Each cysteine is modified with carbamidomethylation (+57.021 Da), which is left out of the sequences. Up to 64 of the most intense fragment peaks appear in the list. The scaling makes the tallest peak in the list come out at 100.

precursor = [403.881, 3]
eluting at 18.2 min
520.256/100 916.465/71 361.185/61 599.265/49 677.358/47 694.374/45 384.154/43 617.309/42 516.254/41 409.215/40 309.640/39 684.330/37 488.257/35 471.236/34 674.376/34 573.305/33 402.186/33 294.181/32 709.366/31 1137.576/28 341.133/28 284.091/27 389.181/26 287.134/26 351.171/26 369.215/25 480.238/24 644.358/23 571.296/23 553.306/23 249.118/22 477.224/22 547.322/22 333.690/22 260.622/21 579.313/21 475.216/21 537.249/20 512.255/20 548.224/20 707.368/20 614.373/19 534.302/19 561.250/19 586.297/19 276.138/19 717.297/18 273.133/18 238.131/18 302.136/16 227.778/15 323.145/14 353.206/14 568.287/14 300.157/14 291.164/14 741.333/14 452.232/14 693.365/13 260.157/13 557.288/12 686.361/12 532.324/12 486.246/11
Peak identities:
ion	m/z
y2 +FK	294.181
y3 +D	409.215
y4 +A	480.238
y6 +TI	694.374
b4	516.254
b5 +T	617.309
b8 +IAD	916.465
y6-17	677.358
b3-18	361.185
internal IAD	300.157
Possible identities: {"SKYHTIADFK": 0.99}
Explained intensity: 24%
Precursor neutral mass: 1208.621 Da
Residues the ladder does not order: S1-H4, F9-K10

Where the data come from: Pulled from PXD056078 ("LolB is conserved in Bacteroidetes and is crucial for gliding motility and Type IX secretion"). Species sampled: Flavobacterium johnsoniae. The enzyme used for digestion was trypsin. The measurements were made on timsTOF Pro.